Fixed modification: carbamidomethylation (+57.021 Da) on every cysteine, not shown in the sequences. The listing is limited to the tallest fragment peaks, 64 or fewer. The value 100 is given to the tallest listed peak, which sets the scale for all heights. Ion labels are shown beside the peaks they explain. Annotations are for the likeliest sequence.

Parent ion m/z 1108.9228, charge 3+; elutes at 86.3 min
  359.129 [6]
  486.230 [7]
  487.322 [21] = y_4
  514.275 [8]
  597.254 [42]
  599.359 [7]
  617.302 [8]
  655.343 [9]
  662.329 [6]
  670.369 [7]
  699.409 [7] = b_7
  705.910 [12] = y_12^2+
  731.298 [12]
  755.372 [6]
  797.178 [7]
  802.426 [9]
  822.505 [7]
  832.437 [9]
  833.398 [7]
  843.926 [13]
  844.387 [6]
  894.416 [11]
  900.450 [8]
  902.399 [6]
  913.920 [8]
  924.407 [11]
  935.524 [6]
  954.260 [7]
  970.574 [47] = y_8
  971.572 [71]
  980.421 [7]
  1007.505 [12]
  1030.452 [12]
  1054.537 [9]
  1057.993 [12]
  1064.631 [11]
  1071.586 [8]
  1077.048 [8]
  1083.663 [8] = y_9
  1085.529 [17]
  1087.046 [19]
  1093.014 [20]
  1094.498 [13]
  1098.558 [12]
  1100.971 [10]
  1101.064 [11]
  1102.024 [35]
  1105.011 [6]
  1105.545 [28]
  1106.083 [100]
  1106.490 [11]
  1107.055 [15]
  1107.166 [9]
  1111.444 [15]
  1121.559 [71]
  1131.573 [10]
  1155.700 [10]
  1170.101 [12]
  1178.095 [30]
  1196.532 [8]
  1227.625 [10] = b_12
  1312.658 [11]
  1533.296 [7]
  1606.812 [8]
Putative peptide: TIGNIVTGDDLQTQMVLDQQALPCLLNLLK (prob. 0.60); or something unlisted (prob. 0.40)
Precursor neutral mass: 3323.747 Da

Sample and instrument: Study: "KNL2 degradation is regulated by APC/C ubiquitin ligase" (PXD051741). The sample analysed here came from Arabidopsis thaliana. Experimental condition: extract: IgG bead affinity purification, in-gel tryptic digest. Digest: trypsin. Acquisition instrument: maXis.